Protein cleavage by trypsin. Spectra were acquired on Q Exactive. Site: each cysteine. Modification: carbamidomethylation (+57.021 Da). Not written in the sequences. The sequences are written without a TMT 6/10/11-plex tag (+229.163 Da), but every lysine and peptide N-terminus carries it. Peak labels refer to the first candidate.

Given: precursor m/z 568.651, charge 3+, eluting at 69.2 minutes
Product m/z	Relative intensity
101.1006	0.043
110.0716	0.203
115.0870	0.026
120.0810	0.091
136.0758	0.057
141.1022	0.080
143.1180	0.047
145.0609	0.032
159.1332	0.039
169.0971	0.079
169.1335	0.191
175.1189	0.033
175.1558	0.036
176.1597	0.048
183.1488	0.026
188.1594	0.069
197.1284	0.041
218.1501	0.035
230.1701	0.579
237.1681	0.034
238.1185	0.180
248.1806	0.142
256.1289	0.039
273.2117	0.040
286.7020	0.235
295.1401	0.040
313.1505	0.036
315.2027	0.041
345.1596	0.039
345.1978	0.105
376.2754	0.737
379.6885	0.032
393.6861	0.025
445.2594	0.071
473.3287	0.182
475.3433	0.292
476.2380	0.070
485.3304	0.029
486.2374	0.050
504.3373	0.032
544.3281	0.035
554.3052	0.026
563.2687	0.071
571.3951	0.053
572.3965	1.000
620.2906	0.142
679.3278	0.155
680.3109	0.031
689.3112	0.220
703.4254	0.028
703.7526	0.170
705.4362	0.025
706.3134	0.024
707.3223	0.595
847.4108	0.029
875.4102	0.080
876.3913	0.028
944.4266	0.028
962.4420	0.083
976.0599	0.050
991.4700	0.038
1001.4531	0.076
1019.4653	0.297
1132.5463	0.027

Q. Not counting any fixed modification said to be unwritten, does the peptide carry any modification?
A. No modifications to list.

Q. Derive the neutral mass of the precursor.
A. Subtract 1.00728 from the m/z and multiply the result by 3: 1702.931 Da.

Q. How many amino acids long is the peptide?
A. The peptide has 13 residues.

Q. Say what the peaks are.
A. 141.1022: PA-CO internal, 145.0609: SG internal, 169.0971: PA internal, 169.1335: PV-CO internal, 197.1284: PV internal, 230.1701: intact tag, 238.1185: SPA-H2O internal, 256.1289: SPA internal, 286.7020: y3^2+, 313.1505: GSPA internal, 345.1978: b1, 376.2754: y1, 475.3433: y2, 476.2380: b2, 563.2687: b3, 572.3965: y3, 620.2906: b4, 679.3278: a5, 689.3112: b5-H2O, 707.3223: b5, 875.4102: b7, 944.4266: b8-H2O, 962.4420: b8, 991.4700: a9, 1001.4531: b9-H2O, 1019.4653: b9, 1132.5463: b10

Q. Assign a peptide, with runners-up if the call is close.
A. DMSGSPASGIPVK
Match confidence: high

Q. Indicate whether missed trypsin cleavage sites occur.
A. Missed cleavages: none.

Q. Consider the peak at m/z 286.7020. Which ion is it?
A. m/z 286.7020 = y3^2+; the last 3 residues (PVK), charge 2+.